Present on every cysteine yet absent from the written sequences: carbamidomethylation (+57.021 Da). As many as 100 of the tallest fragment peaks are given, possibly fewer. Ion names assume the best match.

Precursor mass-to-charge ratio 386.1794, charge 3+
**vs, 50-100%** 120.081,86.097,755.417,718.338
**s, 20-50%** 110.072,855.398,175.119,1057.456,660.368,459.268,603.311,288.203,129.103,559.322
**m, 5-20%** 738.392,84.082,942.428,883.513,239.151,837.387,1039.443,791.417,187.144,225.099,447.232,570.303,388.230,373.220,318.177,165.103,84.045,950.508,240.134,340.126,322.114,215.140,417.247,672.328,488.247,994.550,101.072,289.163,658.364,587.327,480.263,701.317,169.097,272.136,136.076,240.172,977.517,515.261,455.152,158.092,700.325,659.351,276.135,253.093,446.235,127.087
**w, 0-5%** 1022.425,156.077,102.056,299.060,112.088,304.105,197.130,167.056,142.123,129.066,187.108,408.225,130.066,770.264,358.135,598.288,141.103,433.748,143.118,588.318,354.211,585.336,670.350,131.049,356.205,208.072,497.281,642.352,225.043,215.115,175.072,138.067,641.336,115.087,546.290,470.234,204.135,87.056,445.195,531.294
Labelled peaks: E-H2O immonium = 84.045; L/I immonium = 86.097; E immonium = 102.056; H immonium = 110.072; R-NH3 immonium = 112.088; y1-NH3 = 158.092; y1 = 175.119; a2 = 187.108; y2 = 288.203; int. DSH-H2O = 322.114; int. DSH = 340.126; y3 = 417.247; int. DSHN[Deamidated] = 455.152; y4 = 546.290; y5 = 603.311; y6-H2O = 700.325; y6-NH3 = 701.317; y6 = 718.338; y7-H2O = 837.387; y7 = 855.398; y8 = 942.428; y9-H2O = 1039.443; y9 = 1057.456
Proposed peptide: VDSHN[Deamidated]GEELR (prob. 99%)
Modified residues: deamidation on N5
Explained intensity: 40%
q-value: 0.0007
Precursor neutral mass: 1155.516 Da

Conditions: The sample derives from Enterobacter cloacae. Recorded for this sample: strain: ATCC 23355; material: cell lysate; extract: streptavidin enrichment of click-labelled proteins. Cleavage enzyme: trypsin. Analysis was carried out on Q Exactive Plus. The software merged each recognised isotope cluster into one peak at charge 1.